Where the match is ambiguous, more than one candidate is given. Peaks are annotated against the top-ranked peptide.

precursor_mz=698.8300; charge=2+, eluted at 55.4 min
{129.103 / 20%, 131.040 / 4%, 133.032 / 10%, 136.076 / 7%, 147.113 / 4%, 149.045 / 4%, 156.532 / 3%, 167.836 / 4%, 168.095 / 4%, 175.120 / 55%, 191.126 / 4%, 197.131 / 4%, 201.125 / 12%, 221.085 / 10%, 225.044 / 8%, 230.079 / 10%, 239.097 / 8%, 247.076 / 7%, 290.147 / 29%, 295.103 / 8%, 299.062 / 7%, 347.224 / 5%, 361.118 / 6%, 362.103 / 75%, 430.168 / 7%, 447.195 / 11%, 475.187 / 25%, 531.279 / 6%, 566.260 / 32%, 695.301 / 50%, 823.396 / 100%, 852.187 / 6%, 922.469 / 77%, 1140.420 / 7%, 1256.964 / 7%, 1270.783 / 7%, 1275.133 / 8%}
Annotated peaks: 175.120: y1 +R, 290.147: y2 +D, 566.260: y4 +FE, 695.301: y5 +E, 823.396: y6 +K, 922.469: y7 +V, 247.076: b2 +MN[Deamidated], 362.103: b3 +D, 475.187: b4 +I, 447.195: a4
Potential peptides:
1. MN[Deamidated]DIVKEFEDR: 99%
PTMs: deamidation on N2; Elemental formula: C59H93N15O22S; Calculated mass: 1395.6340 Da; Explained intensity: 71%; Cleavages seen: 8 of 10; Species: Homo sapiens

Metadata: Taxon: Homo sapiens. Digestion protease: trypsin. Precursor fragmentation: HCD.